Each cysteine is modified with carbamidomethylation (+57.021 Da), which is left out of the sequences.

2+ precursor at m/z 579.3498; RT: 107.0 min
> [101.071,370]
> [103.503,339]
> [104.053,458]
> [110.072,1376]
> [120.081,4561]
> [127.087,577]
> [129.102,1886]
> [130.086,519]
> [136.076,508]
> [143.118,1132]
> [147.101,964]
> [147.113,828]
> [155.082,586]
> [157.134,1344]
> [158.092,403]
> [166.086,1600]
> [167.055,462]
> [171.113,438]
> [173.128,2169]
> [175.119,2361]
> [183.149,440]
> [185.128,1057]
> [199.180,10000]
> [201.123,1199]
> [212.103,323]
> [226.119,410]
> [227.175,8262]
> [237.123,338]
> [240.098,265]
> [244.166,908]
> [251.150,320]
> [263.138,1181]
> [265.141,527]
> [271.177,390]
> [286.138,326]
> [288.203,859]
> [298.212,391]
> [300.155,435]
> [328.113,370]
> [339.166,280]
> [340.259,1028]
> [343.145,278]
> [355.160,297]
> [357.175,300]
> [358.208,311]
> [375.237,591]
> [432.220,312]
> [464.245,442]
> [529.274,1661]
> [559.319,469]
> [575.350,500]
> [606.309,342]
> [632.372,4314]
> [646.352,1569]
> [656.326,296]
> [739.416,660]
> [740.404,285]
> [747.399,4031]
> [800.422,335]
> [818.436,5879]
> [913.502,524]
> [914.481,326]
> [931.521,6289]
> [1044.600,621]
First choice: ILLADGSISIR
Reliability: very high
Modifications: none
Molecular formula: C51H92N14O16
Mass error: +3.0 ppm
Share of listed intensity explained: 65%
Backbone bonds with an ion: 9 of 10
Protein match: Pyruvate kinase (CHLRE_05g234700v5, A0A2K3DST4)
Organism: Chlamydomonas reinhardtii
Annotated peaks:
  175.12 y1
  288.20 y2
  375.24 y3
  575.35 y5
  632.37 y6
  747.40 y7
  818.44 y8
  931.52 y9
  1044.60 y10
  227.18 b2
  340.26 b3
  158.09 y1-NH3
  271.18 y2-NH3
  358.21 y3-NH3
  800.42 y8-H2O
  913.50 y9-H2O
  199.18 a2
  157.13 int(LA-CO)
  173.13 int(SI-CO)
  185.13 int(LA)
  201.12 int(SI)
  298.21 int(LLA)
  300.16 int(LAD)
  357.18 int(LADG)

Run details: The sample derives from Chlamydomonas reinhardtii. Experimental condition: strain: 21gr (CC-1690, mt+); genotype: wild type; material: cilia. The digestion used trypsin. MS2 spectra: HCD, acquired on Q Exactive HF.